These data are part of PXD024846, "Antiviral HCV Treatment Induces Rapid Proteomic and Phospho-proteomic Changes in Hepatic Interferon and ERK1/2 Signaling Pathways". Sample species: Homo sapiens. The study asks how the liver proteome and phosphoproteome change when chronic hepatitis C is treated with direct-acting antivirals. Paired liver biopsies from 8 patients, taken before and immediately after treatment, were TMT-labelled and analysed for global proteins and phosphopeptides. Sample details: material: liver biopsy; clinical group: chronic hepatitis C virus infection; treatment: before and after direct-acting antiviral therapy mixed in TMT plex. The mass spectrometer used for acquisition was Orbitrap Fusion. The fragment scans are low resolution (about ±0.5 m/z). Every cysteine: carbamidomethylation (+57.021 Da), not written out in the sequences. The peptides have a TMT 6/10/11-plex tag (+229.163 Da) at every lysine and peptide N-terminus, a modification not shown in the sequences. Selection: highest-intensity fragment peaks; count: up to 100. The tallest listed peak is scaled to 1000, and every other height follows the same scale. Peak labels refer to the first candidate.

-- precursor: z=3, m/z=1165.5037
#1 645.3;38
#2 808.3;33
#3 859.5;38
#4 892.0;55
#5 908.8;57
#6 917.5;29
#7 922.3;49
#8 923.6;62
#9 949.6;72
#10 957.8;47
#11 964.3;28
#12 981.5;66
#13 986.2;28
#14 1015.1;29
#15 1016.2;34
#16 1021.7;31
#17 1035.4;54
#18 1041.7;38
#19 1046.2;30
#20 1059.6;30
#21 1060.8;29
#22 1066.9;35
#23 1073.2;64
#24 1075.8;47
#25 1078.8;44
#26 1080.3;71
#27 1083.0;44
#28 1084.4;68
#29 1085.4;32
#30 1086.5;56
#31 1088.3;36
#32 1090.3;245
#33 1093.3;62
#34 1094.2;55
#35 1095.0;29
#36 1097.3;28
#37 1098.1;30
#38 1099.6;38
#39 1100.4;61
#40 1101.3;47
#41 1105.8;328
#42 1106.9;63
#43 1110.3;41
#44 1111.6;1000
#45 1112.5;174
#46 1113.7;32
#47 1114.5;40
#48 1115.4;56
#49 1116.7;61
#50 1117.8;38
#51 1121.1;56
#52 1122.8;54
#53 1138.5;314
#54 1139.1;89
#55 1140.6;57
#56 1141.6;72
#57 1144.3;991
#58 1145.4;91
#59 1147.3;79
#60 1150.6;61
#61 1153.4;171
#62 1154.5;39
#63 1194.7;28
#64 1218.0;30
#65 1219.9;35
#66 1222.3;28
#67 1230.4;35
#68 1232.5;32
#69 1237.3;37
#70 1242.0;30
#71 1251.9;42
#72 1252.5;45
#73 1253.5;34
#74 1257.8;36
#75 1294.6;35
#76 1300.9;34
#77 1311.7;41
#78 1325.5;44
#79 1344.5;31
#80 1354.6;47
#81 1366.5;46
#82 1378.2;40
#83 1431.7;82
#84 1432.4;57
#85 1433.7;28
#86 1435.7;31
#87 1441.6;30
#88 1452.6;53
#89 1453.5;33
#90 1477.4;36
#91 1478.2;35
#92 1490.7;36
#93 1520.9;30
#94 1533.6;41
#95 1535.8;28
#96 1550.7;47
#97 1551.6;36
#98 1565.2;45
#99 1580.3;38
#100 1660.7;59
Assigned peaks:
645.3,y5
1252.5,y10
1533.6,y12
1452.6,b10
1016.2,b16-H3PO4++
1253.5,y10 M+1
1453.5,b10 M+1
Possible peptides:
1. M(ox)TEEEVEM(ox)LVAGHEDS(ph)NGCINYEELVR (high, 99%)
Mods: oxidation on M1, oxidation on M8 and phosphorylation on S16 | Elemental formula: C138[13C]4H226N36[15N]O57PS3 | Calculated mass: 3493.4928 Da | Precursor mass error: -1.0 ppm